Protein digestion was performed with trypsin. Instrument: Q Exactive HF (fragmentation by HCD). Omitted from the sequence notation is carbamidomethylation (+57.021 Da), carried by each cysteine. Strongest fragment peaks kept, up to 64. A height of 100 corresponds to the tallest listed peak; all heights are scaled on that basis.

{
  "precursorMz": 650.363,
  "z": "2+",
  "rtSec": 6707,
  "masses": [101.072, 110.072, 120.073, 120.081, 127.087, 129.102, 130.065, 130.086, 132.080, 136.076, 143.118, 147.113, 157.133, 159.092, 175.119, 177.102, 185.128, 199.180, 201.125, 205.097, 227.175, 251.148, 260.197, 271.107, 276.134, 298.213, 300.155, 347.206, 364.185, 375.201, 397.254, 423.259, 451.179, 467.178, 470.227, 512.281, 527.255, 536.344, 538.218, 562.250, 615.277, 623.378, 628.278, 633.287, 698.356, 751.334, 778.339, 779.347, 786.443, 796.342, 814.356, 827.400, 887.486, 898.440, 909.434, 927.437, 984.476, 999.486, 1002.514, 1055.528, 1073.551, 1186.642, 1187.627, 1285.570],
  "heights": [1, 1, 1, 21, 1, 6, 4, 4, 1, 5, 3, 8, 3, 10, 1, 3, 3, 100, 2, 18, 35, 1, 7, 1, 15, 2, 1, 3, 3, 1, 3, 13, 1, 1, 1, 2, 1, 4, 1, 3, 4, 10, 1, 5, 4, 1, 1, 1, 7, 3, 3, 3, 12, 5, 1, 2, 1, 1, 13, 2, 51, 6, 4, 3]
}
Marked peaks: a2 = 199.180, y9 = 1073.551, b2 = 227.175, y8 = 1002.514, y3 = 423.259, y7 = 887.486, y5 = 623.378, y1 = 147.113, y6 = 786.443, y2 = 260.197, y10 = 1186.642, y1-H2O = 129.102, immonium Y = 136.076, y4 = 536.344, y1-NH3 = 130.086, int LA-CO = 157.133, int YSL = 364.185, int LA = 185.128, int SL = 201.125, b3 = 298.213, int DTYS = 467.178, int LAD = 300.155, int ADTY = 451.179
First choice: LLADTYSLYLK, confident, 99%
Modifications: none; Chemical formula: C62H98N12O18; Calculated mass: 1298.7122 Da; Share of listed intensity explained: 67%; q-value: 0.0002
Apparently also in the isolation window: FGAVWTGDNTAEWDHLK, 3+, precursor 649.64. Ions: b2 = 205.097, b3 = 276.134, b4 = 375.201, y3 = 397.254, y4 = 512.281, y6 = 827.400, y7 = 898.440, y8 = 999.486